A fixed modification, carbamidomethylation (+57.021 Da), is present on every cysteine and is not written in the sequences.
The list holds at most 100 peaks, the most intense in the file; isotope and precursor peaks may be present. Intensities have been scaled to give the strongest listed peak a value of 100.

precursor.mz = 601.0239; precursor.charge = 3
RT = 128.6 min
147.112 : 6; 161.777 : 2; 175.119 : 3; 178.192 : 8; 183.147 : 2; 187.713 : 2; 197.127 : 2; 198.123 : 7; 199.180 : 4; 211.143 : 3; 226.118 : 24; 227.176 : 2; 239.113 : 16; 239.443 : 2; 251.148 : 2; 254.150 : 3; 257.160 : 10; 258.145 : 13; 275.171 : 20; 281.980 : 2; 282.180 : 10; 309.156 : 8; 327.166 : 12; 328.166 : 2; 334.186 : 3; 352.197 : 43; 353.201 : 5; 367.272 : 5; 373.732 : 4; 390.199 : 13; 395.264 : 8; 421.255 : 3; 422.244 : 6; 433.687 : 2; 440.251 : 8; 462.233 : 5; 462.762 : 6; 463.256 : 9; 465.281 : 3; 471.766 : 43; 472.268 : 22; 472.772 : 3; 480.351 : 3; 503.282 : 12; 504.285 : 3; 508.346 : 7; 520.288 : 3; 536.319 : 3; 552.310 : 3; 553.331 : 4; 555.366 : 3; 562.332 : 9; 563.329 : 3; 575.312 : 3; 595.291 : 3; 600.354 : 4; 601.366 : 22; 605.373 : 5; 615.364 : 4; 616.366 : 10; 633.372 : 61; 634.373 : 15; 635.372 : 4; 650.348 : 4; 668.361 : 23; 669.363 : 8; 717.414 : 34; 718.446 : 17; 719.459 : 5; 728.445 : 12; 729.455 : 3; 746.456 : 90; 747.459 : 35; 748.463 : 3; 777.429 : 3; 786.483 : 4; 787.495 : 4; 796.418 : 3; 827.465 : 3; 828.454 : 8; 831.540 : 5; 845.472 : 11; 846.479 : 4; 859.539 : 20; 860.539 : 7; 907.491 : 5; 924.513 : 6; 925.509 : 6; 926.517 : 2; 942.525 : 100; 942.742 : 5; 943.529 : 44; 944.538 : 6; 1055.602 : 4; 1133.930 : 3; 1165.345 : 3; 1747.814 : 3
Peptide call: THLPLALLPQTLLDQK, probability 0.99
Molecular formula: C83H141N21O23
Calculated mass: 1800.0509 Da
Mass error: -0.6 ppm
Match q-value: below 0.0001
Order not shown by the fragments: T1-H2, P4-L5
Identified fragments:
147.112 y1
183.147 internal LP-CO
198.123 internal PQ-CO
199.180 internal LL-CO
211.143 internal LP
226.118 internal PQ
227.176 internal LL
239.113 b2
251.148 internal HL
257.160 y2-H2O
258.145 y2-NH3
275.171 y2
282.180 internal PLA
309.156 internal PQT-H2O
327.166 internal PQT
334.186 b3-H2O
352.197 b3
353.201 b3 M+1
373.732 b7++
390.199 y3
395.264 internal LPLA
440.251 internal LPQT
462.762 y8-H2O++
463.256 y8-NH3++
471.766 y8++
472.268 y8++ M+1
472.772 y8++ M+2
503.282 y4
504.285 y4 M+1
508.346 internal PLALL
553.331 internal PQTLL
562.332 b5
605.373 a6
615.364 b6-H2O
616.366 y5
633.372 b6
634.373 b6 M+1
635.372 b6 M+2
668.361 internal PQTLLD
669.363 internal PQTLLD M+1
717.414 y6
728.445 b7-H2O
729.455 b7-H2O M+1
746.456 b7
747.459 b7 M+1
748.463 b7 M+2
827.465 y7-H2O
831.540 a8
845.472 y7
846.479 y7 M+1
859.539 b8
860.539 b8 M+1
924.513 y8-H2O
925.509 y8-H2O M+1
926.517 y8-H2O M+2
942.525 y8
943.529 y8 M+1
944.538 y8 M+2
1055.602 y9

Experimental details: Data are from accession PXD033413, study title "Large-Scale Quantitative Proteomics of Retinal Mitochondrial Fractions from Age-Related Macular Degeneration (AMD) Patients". The sample comes from Homo sapiens. Sample details: material: retinal pigment epithelium, organelle-enriched fraction; clinical group: early AMD (Minnesota Grading System stage 2). The digest was prepared with trypsin. MS instrument: Orbitrap Fusion Lumos.